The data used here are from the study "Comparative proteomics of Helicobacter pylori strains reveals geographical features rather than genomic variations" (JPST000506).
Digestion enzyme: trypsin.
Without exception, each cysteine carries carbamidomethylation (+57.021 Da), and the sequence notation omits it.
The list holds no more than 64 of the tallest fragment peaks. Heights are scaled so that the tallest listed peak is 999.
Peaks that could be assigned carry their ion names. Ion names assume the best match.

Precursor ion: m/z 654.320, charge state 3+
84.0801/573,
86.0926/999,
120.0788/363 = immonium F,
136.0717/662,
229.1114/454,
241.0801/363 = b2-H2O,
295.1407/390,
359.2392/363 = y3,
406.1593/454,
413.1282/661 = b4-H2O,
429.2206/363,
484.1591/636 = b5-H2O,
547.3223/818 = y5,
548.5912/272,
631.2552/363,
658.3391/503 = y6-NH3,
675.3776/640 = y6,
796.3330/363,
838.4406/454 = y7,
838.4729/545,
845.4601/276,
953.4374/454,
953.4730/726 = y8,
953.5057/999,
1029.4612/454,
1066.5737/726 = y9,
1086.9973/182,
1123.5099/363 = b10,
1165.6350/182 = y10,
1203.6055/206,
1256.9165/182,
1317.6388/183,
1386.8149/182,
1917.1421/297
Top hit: EEDGAFFVIDYQTSLAR
Confidence: 90%
Modified residues: none
Chemical formula: C88H129N21O30
Cleavages seen: 7 of 16
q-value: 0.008
Specificity: one end was not made by the enzyme
Residues whose order the peaks leave open: E1-F7, T13-S14, L15-R17